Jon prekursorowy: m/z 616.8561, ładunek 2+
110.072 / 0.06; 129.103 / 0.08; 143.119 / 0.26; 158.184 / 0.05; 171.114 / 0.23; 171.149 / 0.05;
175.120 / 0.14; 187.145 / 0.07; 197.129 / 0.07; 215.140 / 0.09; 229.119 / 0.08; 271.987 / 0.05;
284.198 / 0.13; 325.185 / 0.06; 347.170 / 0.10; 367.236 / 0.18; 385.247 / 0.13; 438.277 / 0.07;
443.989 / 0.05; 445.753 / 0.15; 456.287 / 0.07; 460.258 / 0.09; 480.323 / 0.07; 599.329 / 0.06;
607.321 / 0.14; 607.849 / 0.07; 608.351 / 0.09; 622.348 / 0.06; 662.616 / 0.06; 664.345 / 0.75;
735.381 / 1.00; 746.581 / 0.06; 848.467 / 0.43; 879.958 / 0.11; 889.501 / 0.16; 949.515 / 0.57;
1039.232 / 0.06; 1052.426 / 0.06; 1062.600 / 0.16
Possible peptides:
- GILTLAGFLGDR	confident, 99%
Modified residues: none | Chemical formula: C56H93N15O16 | Calculated mass: 1231.6925 Da | Intensity explained: 78% | Bond coverage: 9 of 11 | From protein: endopeptidase La (SAMN02745219_03050, A0A1M6L4L8) | Neutral mass: 1231.698 Da
Fragment annotation: 143.119 -> a2, 171.114 -> b2, 175.120 -> y1, 187.145 -> internal LT-CO, 197.129 -> internal LT-H2O, 215.140 -> internal LT, 284.198 -> b3, 347.170 -> y3, 367.236 -> b4-H2O, 385.247 -> b4, 460.258 -> y4, 480.323 -> b5-H2O, 607.321 -> y5, 607.849 -> prec-H2O 2+, 608.351 -> prec-NH3 2+, 664.345 -> y6, 735.381 -> y7, 848.467 -> y8, 949.515 -> y9, 1062.600 -> y10

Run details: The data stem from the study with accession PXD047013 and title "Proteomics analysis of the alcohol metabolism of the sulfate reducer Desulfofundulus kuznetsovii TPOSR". Sampled organism(s): Desulfofundulus sp. TPOSR. Sample details: strain: TPOSR (DSM 110707); genome: GCF_011393055.1; material: cells; treatment: lactate (20 mM) as electron donor; time: mid-exponential phase. Proteins were cut into peptides with trypsin. Instrument used: Orbitrap Exploris 480. Fragmentation used: HCD.